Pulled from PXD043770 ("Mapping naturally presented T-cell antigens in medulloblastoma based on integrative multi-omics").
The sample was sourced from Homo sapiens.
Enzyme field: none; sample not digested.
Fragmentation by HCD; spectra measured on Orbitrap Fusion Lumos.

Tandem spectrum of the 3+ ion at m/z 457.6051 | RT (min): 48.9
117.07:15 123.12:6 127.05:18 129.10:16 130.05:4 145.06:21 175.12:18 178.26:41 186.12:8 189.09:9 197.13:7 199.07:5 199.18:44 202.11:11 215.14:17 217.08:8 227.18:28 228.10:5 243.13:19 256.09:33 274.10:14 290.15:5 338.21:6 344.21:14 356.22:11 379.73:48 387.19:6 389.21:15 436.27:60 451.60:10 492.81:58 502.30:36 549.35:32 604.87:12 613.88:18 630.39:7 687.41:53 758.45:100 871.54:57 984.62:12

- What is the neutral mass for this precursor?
  1369.793 Da; that is (m/z − 1.00728) times 3.

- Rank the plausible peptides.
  {"GSEIIIAGKLVDR": 0.99}

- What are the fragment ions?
  175.12 [y1] | 290.15 [y2] | 389.21 [y3] | 502.30 [y4] | 630.39 [y5] | 687.41 [y6] | 344.21 [y6^2] | 758.45 [y7] | 379.73 [y7^2] | 871.54 [y8] | 436.27 [y8^2] | 984.62 [y9] | 492.81 [y9^2] | 549.35 [y10^2] | 613.88 [y11^2] | 145.06 [b2] | 274.10 [b3] | 387.19 [b4] | 604.87 [y11-H2O^2] | 127.05 [b2-H2O] | 256.09 [b3-H2O] | 117.07 [a2] | 451.60 [p-H2O^3] | 186.12 [internal-GK] | 189.09 [internal-SE-CO] | 199.07 [internal-SE-H2O] | 199.18 [internal-II-CO] | 215.14 [internal-EI-CO] | 217.08 [internal-SE] | 227.18 [internal-II] | 243.13 [internal-EI] | 338.21 [internal-EII-H2O] | 356.22 [internal-EII]

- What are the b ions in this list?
  b2, b3 and b4.

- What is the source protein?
  Inter-alpha-trypsin inhibitor heavy chain H5 (ITIH5, Q86UX2), residues 509 to 521.